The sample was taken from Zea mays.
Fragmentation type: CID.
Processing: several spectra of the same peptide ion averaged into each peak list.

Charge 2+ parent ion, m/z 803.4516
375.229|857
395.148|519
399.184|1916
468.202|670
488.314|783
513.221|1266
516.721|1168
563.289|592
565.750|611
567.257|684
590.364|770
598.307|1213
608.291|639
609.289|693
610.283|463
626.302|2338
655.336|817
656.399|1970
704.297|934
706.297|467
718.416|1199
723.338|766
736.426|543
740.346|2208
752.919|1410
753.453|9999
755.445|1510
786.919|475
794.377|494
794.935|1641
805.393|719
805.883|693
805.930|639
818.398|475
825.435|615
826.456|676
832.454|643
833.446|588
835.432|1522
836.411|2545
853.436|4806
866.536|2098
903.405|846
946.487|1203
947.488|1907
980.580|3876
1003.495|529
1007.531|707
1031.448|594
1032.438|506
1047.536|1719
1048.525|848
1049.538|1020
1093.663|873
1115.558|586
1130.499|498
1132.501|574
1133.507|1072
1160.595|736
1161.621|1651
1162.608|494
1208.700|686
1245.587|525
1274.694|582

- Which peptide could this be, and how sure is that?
  TPAENINLPPALLSR (prob. 99%)

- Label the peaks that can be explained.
  375.229 y3; 399.184 b4; 488.314 y4; 513.221 b5; 598.307 a6; 608.291 b6-18; 609.289 b6-17; 610.283 b6-17 M+1; 626.302 b6; 656.399 y6; 736.426 y7-17; 740.346 b7; 752.919 y14(2+); 753.453 y7; 794.935 prec-17(2+); 825.435 a8; 835.432 b8-18; 836.411 b8-17; 853.436 b8; 866.536 y8; 980.580 y9; 1047.536 b10; 1048.525 b10 M+1; 1049.538 b10 M+2; 1093.663 y10